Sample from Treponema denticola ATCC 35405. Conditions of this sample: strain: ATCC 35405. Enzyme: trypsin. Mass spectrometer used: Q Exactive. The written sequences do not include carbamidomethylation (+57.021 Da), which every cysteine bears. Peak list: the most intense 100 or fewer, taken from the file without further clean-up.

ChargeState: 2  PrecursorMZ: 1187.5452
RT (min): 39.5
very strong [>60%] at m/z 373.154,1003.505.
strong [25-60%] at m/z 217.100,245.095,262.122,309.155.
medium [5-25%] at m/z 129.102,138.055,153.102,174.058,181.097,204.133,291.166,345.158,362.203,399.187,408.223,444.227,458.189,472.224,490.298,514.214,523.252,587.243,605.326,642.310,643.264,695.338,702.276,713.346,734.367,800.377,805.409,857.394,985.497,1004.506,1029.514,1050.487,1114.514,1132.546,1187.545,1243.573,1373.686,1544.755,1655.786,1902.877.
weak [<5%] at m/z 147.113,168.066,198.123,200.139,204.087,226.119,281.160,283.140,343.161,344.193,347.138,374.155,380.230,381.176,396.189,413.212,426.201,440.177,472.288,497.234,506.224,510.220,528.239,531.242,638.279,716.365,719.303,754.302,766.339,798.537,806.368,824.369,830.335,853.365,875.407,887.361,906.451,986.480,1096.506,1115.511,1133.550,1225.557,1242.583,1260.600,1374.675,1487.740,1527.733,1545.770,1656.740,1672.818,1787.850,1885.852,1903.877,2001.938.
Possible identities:
1) [Acetyl]-MAQVDDQGNLQEPTAEDKASGK | 0.90
Modifications: acetylation on the N-terminus; Mass error: +0.2 ppm; Share of listed intensity explained: 69%; Bond coverage: 21 of 21; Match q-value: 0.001; Organism: Treponema denticola; Neutral mass: 2373.076 Da; Order not fixed by the main ion series: none
Identified fragments: y(1) 147.113, y(2) 204.133, y(3) 291.166, y(4) 362.203, y(5) 490.298, y(6) 605.326, y(7) 734.367, y(8) 805.409, y(9) 906.451, y(10) 1003.505, y(11) 1132.546, y(12) 1260.600, y(13) 1373.686, y(14) 1487.740, y(15) 1544.755, y(16) 1672.818, y(17) 1787.850, y(18) 1902.877, y(19) 2001.938, b(1) 174.058, b(2) 245.095, b(3) 373.154, b(4) 472.224, b(5) 587.243, b(6) 702.276, b(7) 830.335, b(8) 887.361, y(1)-H2O 129.102, y(4)-H2O 344.193, y(5)-H2O 472.288, y(10)-H2O 985.497, y(10)-NH3 986.480, y(12)-H2O 1242.583, y(12)-NH3 1243.573, y(15)-NH3 1527.733, y(16)-NH3 1655.786, y(18)-NH3 1885.852, a(2) 217.100, a(3) 345.158, a(4) 444.227, prec 2+ 1187.545, internal KA 200.139, internal QVD 343.161, internal EPTA 399.187, internal QGNL 413.212, internal QVDD 458.189, internal PTAED 514.214, internal PTAEDK 642.310, b(3) isotope 374.155, y(10) isotope 1004.506, y(11) isotope 1133.550, y(15) isotope 1545.770, y(18) isotope 1903.877